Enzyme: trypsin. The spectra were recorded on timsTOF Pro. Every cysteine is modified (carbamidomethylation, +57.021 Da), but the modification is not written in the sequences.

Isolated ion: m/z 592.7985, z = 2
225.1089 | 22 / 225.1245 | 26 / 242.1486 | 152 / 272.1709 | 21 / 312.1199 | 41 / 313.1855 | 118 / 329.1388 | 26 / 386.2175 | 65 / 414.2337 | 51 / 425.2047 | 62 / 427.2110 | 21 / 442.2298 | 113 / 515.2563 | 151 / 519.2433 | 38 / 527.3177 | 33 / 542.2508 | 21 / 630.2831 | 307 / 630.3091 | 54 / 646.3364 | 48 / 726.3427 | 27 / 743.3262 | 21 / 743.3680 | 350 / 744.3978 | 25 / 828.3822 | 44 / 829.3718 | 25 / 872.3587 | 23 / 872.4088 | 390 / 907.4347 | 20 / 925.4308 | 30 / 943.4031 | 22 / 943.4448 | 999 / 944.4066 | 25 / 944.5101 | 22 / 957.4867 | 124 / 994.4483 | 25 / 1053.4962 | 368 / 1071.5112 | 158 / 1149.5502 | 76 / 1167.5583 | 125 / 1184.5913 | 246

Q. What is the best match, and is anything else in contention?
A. LQAELDENRP (prob. 0.99)

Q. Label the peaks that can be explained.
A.
ion	m/z
y2 +RP	272.1709
y3 +N	386.2175
y4 +E	515.2563
y5 +D	630.2831
y6 +L	743.3680
y7 +E	872.4088
y8 +A	943.4448
y9 +Q	1071.5112
b2 +LQ	242.1486
b3 +A	313.1855
b4 +E	442.2298
y6-NH3	726.3427
y8-H2O	925.4308
y9-H2O	1053.4962
b2-NH3	225.1245
b4-NH3	425.2047
a4	414.2337
precursor	1184.5913

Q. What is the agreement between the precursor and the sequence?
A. By calculation the m/z is 592.7989, which means an error of -0.7 ppm.

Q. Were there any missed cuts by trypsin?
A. None.